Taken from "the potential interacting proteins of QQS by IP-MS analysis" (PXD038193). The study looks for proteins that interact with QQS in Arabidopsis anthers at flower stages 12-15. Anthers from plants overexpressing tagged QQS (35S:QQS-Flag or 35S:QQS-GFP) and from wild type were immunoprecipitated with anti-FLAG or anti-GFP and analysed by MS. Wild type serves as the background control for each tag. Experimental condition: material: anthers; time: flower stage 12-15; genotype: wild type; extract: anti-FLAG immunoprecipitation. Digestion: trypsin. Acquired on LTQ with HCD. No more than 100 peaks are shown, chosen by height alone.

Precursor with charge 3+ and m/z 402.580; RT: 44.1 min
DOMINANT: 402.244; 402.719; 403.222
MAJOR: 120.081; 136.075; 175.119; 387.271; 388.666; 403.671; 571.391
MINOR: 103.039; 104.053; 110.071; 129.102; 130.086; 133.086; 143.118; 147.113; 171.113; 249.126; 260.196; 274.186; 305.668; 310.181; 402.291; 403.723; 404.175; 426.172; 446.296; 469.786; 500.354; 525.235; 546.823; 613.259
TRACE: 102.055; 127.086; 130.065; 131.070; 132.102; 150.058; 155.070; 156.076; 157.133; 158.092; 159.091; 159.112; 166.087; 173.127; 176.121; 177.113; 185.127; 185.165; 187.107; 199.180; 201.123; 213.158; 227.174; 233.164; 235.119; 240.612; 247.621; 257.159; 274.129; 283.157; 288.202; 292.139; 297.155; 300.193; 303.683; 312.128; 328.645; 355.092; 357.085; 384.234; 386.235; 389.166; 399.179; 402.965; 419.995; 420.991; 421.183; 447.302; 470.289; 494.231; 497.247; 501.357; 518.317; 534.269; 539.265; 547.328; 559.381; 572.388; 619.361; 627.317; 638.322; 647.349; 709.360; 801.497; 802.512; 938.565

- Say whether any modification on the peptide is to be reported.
  None to report.

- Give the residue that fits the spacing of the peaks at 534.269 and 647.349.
  The match is leucine or isoleucine (L/I): gap 113.080, residue mass 113.084.

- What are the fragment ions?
  147.113 = y(1) +K, 260.196 = y(2) +L, 446.296 = y(4) +SV, 559.381 = y(5) +L, 938.565 = y(8) +HEL, 469.786 = y(8)^2+, 518.317 = y(9)^2+ +P, 546.823 = y(10)^2+ +G, 171.113 = b(2) +LG, 534.269 = b(5) +PHE, 647.349 = b(6) +L, 129.102 = y(1)-H2O, 130.086 = y(1)-NH3, 143.118 = a(2), 292.139 = GPH internal, 300.193 = LSV internal, 421.183 = GPHE internal, 102.055 = imm(E), 110.071 = imm(H), 447.302 = y(4) isotope, 470.289 = y(8)^2+ isotope, 547.328 = y(10)^2+ isotope

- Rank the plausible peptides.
  LGPHELLSVLK - confident, 99%

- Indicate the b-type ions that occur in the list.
  b2, b5 and b6.